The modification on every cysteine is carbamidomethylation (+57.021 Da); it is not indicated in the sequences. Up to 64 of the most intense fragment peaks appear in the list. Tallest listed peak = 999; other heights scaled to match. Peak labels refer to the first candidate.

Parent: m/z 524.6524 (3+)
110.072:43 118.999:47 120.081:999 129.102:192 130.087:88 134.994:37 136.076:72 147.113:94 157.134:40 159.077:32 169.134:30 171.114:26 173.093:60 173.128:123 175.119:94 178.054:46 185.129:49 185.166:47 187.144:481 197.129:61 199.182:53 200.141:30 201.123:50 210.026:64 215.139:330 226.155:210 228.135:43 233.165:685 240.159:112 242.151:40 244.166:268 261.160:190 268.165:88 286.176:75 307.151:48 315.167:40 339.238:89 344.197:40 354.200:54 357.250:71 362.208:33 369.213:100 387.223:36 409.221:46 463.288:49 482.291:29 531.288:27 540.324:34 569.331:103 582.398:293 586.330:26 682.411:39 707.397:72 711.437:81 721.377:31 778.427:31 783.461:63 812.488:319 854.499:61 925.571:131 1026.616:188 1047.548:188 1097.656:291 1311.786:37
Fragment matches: 120.08: Imm-F; 233.17: a2; 187.14: int(LT-CO); 215.14: int(LT); 812.49: y7; 582.40: y5; 1097.66: y10; 244.17: y2; 226.16: y2-H2O; 129.10: y1-H2O; 261.16: b2; 1026.62: y9; 925.57: y8; 147.11: y1; 339.24: y3-H2O; 268.17: int(TLA-H2O); 130.09: y1-NH3; 711.44: y6; 286.18: int(TLA); 357.25: y3; 197.13: int(LT-H2O); 173.09: int(AT); 463.29: y8^2; 185.13: int(LA); 344.20: b3-H2O; 157.13: int(LA-CO); 1311.79: y12; 387.22: int(TLAT); 540.32: y10-H2O^2; 362.21: b3
Sequence: FLTLATLTEPKLPK [99%]
Mods: none | Chemical formula: C75H126N16O20 | Monoisotopic mass: 1570.9334 Da | Precursor error: +1.2 ppm | Intensity explained: 74% | Bond coverage: 11 of 13 | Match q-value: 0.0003 | Protein's organism: Saccharomyces cerevisiae

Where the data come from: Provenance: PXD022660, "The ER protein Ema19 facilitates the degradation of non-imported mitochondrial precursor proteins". Species listed for the study: Chlamydomonas reinhardtii and Saccharomyces cerevisiae. Sample details: material: cell lysate; medium: full medium with 2% glucose; extract: GFP-Trap co-immunoprecipitation, on-bead tryptic digest. Cleaved with trypsin. The data come from Q Exactive HF. Peaks come from MaxQuant's processed lists, in which most multiply charged fragments are given as 1+.